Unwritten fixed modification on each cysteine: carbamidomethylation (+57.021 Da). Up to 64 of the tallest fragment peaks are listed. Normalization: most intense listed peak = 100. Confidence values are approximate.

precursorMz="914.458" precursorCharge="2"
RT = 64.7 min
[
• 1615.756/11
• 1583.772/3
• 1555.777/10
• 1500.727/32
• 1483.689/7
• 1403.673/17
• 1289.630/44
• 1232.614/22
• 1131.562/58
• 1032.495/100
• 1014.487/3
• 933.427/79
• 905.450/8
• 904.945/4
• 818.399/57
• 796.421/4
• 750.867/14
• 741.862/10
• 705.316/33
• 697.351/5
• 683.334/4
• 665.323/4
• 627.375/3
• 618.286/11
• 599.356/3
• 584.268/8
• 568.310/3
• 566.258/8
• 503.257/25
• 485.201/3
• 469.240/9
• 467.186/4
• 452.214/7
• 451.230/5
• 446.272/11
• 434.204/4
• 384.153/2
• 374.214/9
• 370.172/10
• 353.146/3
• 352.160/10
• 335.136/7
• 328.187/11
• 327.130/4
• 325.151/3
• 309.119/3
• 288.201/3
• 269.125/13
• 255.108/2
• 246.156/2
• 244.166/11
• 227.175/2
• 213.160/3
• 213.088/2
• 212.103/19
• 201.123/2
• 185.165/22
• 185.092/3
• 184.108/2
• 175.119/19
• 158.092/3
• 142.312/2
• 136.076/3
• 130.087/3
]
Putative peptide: VIDPNGTVVDLSDEQAR - 0.99
Molecular formula: C76H126N22O30; Share of listed intensity explained: 83%; Cleavages seen: 15 of 16; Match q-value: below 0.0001; Source protein: Calcium-transporting ATPase (KK1_015276, A0A151SYF5); Position in protein: 516-532; Organism: Cajanus cajan; Order not shown by the fragments: V1-I2
What each peak is: y1 (175.119) | y2 (246.156) | y3 (374.214) | y4 (503.257) | y5 (618.286) | y6 (705.316) | y7 (818.399) | y8 (933.427) | y9 (1032.495) | y10 (1131.562) | y11 (1232.614) | y12 (1289.630) | y13 (1403.673) | y14 (1500.727) | y14++ (750.867) | y15 (1615.756) | b2 (213.160) | b3 (328.187) | b7 (697.351) | b8 (796.421) | y1-NH3 (158.092) | y9-H2O (1014.487) | y14-NH3 (1483.689) | y14-H2O++ (741.862) | a2 (185.165) | precursor-H2O++ (905.450) | internal PN-CO (184.108) | internal DP-CO (185.092) | internal TV (201.123) | internal PN (212.103) | internal DP (213.088) | internal PNG (269.125) | internal DPN (327.130) | internal PNGT (370.172) | internal DPNG (384.153) | internal PNGTV (469.240) | internal PNGTVV (568.310)

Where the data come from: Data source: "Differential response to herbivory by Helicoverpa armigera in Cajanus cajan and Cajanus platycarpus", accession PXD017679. Derived from Cajanus cajan. Experimental condition: material: leaf. Peptides were produced with trypsin as the protease. Run on Q Exactive HF.